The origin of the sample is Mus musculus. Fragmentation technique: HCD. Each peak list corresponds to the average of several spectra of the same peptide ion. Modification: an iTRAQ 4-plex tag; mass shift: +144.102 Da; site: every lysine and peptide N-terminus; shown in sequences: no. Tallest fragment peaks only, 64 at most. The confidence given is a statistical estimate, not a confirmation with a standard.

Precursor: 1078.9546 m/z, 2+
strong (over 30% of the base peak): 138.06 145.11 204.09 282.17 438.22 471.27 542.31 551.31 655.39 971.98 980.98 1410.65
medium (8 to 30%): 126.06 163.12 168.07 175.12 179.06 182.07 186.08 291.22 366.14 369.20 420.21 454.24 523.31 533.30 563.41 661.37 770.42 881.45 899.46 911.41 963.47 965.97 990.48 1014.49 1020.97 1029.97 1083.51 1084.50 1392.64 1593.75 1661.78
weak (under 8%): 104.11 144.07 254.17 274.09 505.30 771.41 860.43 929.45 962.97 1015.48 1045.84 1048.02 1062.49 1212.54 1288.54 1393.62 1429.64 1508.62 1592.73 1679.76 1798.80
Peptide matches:
1. HSS[Phospho]LPTES[Phospho]DEDIAPAQR: probable, 95%
Formula: C80[13C]3H135N24[15N]O38P2 | Monoisotopic mass: 2155.8946 Da | Matched intensity: 49% | From protein: AP-3 complex subunit delta-1 (Ap3d1, O54774) | Taxon: Mus musculus
Ions assigned: tag ion (145.11); y1+ (175.12); a1+ (254.17); b1+ (282.17); b2+ (369.20); b3-H3PO4+ (438.22); y4-NH3+ (454.24); y4+ (471.27); y5+ (542.31); b4-H3PO4+ (551.31); y6+ (655.39); y7+ (770.42); y7+ iso1 (771.41); y8-H2O+ (881.45); y8+ (899.46); y9+ (1014.49); y9+ iso1 (1015.48); parent-H3PO4++ (1029.97); y10-H3PO4+ (1083.51); y10-H3PO4+ iso1 (1084.50); y13-H3PO4+ (1410.65); y13+ (1508.62)